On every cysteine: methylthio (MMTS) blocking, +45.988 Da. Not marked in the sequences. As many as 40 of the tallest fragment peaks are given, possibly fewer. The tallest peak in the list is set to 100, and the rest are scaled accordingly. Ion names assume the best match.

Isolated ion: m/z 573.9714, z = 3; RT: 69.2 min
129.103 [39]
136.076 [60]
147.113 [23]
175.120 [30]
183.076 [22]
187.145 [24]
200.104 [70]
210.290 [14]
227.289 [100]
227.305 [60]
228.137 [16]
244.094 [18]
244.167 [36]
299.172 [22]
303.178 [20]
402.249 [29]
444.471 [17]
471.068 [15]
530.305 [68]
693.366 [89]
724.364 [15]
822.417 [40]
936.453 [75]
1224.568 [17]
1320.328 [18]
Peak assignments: 136.08 = Imm-Y, 175.12 = y1, 183.08 = b2-NH3, 200.10 = b2, 244.09 = int. NE, 299.17 = b3, 303.18 = y2, 402.25 = y3, 530.31 = y4, 693.37 = y5, 822.42 = y6, 936.45 = y7
Assignment: AQVTGITINEYQVQR
Probability correct: 0.99
Mass error: -1.6 ppm
Explained intensity: 58%
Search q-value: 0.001
Protein match: 24-methylenesterol C-methyltransferase 3 (SMT3, Q94JS4)
Taxon: Arabidopsis thaliana
Precursor neutral mass: 1718.892 Da
Order not fixed by the main ion series: A1-Q2, T4-I8

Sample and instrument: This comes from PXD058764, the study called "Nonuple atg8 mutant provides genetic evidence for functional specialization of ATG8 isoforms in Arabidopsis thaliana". Sampled organism(s): Arabidopsis thaliana. Sample conditions: strain: Col-0; material: seedlings, 7-day-old; extract: streptavidin pull-down of biotinylated proteins, on-bead trypsin digest. Proteolysis: trypsin. MS2 spectra: HCD, acquired on Orbitrap Exploris 480.